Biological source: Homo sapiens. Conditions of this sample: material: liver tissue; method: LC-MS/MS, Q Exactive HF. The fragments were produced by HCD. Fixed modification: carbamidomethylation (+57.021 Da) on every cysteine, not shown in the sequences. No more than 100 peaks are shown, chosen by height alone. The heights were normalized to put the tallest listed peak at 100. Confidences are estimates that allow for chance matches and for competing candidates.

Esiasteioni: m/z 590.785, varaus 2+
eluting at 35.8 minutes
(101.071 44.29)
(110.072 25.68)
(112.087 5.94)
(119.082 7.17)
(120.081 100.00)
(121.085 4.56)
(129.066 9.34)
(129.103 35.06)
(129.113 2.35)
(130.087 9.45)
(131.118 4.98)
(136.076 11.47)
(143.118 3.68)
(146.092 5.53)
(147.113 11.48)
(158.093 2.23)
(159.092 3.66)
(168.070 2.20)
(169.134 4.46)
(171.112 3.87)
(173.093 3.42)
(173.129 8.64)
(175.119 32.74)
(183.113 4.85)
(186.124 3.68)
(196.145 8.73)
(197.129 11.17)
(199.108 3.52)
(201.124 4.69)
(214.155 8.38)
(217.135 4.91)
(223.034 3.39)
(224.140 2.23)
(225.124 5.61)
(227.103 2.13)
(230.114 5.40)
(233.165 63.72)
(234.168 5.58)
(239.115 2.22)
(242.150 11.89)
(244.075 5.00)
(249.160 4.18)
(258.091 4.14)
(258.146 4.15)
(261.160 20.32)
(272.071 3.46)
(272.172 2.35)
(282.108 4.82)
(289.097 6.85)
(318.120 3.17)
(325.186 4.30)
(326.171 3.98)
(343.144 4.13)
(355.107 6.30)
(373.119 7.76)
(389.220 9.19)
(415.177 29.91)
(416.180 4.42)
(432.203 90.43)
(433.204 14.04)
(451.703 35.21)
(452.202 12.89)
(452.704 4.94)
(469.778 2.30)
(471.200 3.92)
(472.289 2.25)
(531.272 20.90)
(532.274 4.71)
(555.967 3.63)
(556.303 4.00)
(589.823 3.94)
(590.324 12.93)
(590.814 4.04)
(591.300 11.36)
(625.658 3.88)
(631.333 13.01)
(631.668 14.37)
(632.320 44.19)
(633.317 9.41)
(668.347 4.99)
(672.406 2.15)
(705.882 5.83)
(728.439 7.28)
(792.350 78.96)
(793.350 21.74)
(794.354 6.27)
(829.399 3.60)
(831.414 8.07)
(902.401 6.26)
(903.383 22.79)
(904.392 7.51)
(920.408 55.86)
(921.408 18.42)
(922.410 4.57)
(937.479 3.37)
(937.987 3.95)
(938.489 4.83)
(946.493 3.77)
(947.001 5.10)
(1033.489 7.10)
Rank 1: FLQCTVPCR
Confidence in the match: secure, 99%
Modifications: only the fixed ones; Molecular formula: C50H81N15O14S2; Calculated monoisotopic mass: 1179.5529 Da; Intensity explained: 71%; Cleavages seen: 7 of 8; Protein's organism: Homo sapiens; Measured neutral mass: 1179.555 Da; Stretches of unproven order: P7-C8
Identified fragments: 101.07 is imm(Q) | 112.09 is imm(R-NH3) | 120.08 is imm(F) | 121.09 is imm(F) M+1 | 129.11 is imm(R) | 158.09 is y(1)-NH3 | 169.13 is int(VP-CO) | 173.13 is int(TV-CO) | 175.12 is y(1) | 183.11 is int(TV-H2O) | 197.13 is int(VP) | 201.12 is int(TV) | 214.16 is int(LQ-CO) | 233.17 is a(2) | 234.17 is a(2) M+1 | 242.15 is int(LQ) | 258.09 is int(PC) | 261.16 is b(2) | 289.10 is int(QC) | 318.12 is y(2)-NH3 | 389.22 is b(3) | 415.18 is y(3)-NH3 | 416.18 is y(3)-NH3 M+1 | 432.20 is y(3) | 433.20 is y(3) M+1 | 451.70 is y(7)-H2O^2 | 452.20 is y(7)-H2O^2 M+1 | 452.70 is y(7)-H2O^2 M+2 | 531.27 is y(4) | 532.27 is y(4) M+1 | 632.32 is y(5) | 633.32 is y(5) M+1 | 792.35 is y(6) | 793.35 is y(6) M+1 | 794.35 is y(6) M+2 | 829.40 is b(7)-NH3 | 902.40 is y(7)-H2O | 903.38 is y(7)-NH3 | 904.39 is y(7)-NH3 M+1 | 920.41 is y(7) | 921.41 is y(7) M+1 | 922.41 is y(7) M+2 | 1033.49 is y(8)